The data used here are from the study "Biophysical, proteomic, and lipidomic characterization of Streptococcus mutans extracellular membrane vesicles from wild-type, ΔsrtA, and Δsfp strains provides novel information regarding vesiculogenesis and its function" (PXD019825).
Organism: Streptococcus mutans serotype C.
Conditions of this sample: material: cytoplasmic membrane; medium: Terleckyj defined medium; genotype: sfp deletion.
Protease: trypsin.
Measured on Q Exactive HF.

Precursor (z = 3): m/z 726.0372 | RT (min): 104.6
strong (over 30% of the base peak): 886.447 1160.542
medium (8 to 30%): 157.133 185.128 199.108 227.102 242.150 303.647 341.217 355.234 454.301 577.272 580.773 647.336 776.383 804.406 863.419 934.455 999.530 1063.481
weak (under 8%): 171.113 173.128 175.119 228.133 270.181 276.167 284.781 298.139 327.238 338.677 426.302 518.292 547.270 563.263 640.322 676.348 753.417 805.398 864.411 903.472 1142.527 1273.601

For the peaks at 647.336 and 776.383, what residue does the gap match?
Observed 129.047, residue mass 129.043, matched to glutamate (E).

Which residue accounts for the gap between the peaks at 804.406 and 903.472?
The separation is 99.066, consistent with valine (V) at residue mass 99.068.

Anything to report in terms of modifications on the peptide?
No modification to report.

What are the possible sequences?
VAGGFMLQVLPEASEEEITR (prob. 0.99)

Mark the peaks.
m/z 171.11: b2
m/z 175.12: y1
m/z 199.11: int. PE-CO
m/z 227.10: int. PE
m/z 228.13: b3
m/z 242.15: int. LQ
m/z 276.17: y2
m/z 298.14: int. PEA
m/z 341.22: int. LQV
m/z 454.30: int. LQVL
m/z 518.29: y4
m/z 563.26: b6
m/z 580.77: y10 2+
m/z 647.34: y5
m/z 676.35: b7
m/z 776.38: y6
m/z 804.41: b8
m/z 886.45: b9-NH3
m/z 903.47: b9
m/z 934.46: y8
m/z 999.53: b10-NH3
m/z 1063.48: y9
m/z 1142.53: y10-H2O
m/z 1160.54: y10

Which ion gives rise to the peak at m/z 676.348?
Identity of m/z 676.348: b7 - the first 7 residues (VAGGFML), charge 1+.

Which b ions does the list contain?
b2, b3, b6, b7, b8 and b9.

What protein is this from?
33 kDa chaperonin (hslO, Q8CWZ3), residues 170 to 189.

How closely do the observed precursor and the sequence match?
Calc. m/z 726.0367, error +0.7 ppm.